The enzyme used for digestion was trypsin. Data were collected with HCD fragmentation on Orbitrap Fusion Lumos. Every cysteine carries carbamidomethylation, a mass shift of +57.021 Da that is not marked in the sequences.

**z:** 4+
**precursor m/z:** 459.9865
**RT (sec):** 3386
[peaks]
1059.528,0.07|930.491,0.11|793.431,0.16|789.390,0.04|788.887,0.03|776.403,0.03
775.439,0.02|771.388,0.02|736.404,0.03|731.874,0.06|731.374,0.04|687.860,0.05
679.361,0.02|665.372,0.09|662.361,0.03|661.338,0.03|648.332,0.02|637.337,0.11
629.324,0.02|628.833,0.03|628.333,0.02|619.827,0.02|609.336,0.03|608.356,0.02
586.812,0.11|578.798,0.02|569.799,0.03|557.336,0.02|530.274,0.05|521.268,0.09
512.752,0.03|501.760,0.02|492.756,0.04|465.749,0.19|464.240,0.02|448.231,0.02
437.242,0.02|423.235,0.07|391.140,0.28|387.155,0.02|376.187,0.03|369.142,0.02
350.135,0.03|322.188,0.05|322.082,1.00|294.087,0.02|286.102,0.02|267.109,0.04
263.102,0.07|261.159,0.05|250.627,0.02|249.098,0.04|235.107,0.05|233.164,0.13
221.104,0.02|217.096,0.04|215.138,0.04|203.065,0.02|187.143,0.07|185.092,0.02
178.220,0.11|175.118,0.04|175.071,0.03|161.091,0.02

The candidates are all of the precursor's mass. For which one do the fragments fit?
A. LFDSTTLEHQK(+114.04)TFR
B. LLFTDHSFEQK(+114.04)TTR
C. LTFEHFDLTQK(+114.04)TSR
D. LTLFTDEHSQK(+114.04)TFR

Answer: A

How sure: 0.99
Annotation: {"175.12": "y1", "322.19": "y2", "423.24": "y3", "665.37": "y4", "793.43": "y5", "930.49": "y6", "465.75": "y6 2+", "1059.53": "y7", "530.27": "y7 2+", "586.81": "y8 2+", "637.34": "y9 2+", "687.86": "y10 2+", "731.37": "y11 2+", "788.89": "y12 2+", "261.16": "b2", "376.19": "b3", "776.40": "y5-NH3", "521.27": "y7-H2O 2+", "628.33": "y9-H2O 2+", "233.16": "a2", "350.14": "internal FDS", "628.83": "y9-H2O 2+ isotope", "731.87": "y11 2+ isotope", "789.39": "y12 2+ isotope"}